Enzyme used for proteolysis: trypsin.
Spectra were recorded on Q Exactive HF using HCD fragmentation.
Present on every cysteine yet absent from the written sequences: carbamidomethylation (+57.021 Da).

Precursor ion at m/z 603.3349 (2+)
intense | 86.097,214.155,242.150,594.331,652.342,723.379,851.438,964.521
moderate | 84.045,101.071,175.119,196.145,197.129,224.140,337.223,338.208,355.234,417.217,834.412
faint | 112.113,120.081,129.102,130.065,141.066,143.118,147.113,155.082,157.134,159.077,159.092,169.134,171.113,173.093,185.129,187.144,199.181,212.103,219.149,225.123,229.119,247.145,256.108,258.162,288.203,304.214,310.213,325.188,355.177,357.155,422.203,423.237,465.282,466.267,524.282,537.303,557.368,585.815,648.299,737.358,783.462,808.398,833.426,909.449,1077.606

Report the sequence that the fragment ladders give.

The neutral mass calculated from the precursor m/z 603.3349 and charge 2+ is 1204.655 Da.

From the C-terminus, the y series, with water plus one proton (19.018) as its origin:
y1 175.119: +156.101 = R
y3 423.237: +248.118 = possibly F + T
y4 524.282: +101.045 = T
y? 652.342: +128.060 = possibly Q, or A + G
y? 723.379: +71.037 = A
y? 851.438: +128.059 = Q
y? 964.521: +113.083 = L/I
y? 1077.606: +113.085 = L/I
Step from the last y ion to MH+: 128.06 = Q

Beginning at a proton (1.007), read the b ions from the N-terminus:
b2 242.150: +241.143 = possibly L/I + Q
b3 355.234: +113.084 = L/I

Result: QLLQA(128.060 Da)T(248.118 Da)R, incomplete where a mass is shown. Leu and Ile weigh the same, so both are written L.

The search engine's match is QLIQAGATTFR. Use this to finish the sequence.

128.060 Da is GA, whose residues add up to 128.059.
248.118 Da is TF, whose residues add up to 248.116.
The whole peptide comes to 1204.656 Da, against 1204.655 measured.

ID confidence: 99%
Assigned peaks: 84.045: imm. Q-NH3 | 86.097: imm. L/I | 101.071: a1 | 120.081: imm. F | 155.082: int. AT-H2O | 173.093: int. AT | 175.119: y1 | 214.155: a2 | 224.140: b2-H2O | 225.123: b2-NH3 | 242.150: b2 | 337.223: b3-H2O | 338.208: b3-NH3 | 355.234: b3 | 417.217: y8-H2O^2 | 423.237: y3 | 465.282: b4-H2O | 466.267: b4-NH3 | 524.282: y4 | 537.303: b5-NH3 | 594.331: parent-H2O^2 | 652.342: y6 | 723.379: y7 | 833.426: y8-H2O | 834.412: y8-NH3 | 851.438: y8 | 964.521: y9 | 1077.606: y10